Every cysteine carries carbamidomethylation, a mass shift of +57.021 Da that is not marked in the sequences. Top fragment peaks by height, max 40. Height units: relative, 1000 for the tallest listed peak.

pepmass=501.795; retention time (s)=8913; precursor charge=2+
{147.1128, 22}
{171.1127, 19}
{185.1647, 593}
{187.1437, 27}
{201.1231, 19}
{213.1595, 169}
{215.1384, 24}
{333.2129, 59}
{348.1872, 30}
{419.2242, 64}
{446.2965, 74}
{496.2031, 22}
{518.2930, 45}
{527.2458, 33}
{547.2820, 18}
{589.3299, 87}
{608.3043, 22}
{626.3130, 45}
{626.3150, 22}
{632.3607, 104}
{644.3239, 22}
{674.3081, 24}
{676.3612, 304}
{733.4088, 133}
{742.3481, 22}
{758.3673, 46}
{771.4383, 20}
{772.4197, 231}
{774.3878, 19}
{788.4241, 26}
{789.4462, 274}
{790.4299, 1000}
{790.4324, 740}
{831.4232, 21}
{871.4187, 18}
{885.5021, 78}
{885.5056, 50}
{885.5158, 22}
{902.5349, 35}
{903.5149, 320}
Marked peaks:
y1 147.1128
y3 333.2129
y4 446.2965
y6 632.3607
y7 733.4088
y8 790.4299
y9 903.5149
b2 213.1595
y8-18 772.4197
y9-18 885.5056
a2 185.1647
LG internal 171.1127
LS internal 201.1231
First choice: VLGTGELSVK, probability 99%
Calculated mass: 1001.5757 Da; Matched intensity: 57%; Bonds covered: 7 of 9; Source protein: Large ribosomal subunit protein uL15 (rplO, A0A0V8RY60); Location: 119-128; Taxon: Schaalia odontolytica; Order taken from the database: G5-E6, S8-V9

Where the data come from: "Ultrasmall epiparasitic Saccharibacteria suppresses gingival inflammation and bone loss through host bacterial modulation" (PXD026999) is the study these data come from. Source organism: Schaalia odontolytica. Experimental condition: material: cell wall; medium: brain heart infusion (BHI) broth; time: 24 h growth; extract: mutanolysin-released cell wall proteins. The protease here was trypsin. Spectra from Orbitrap Fusion.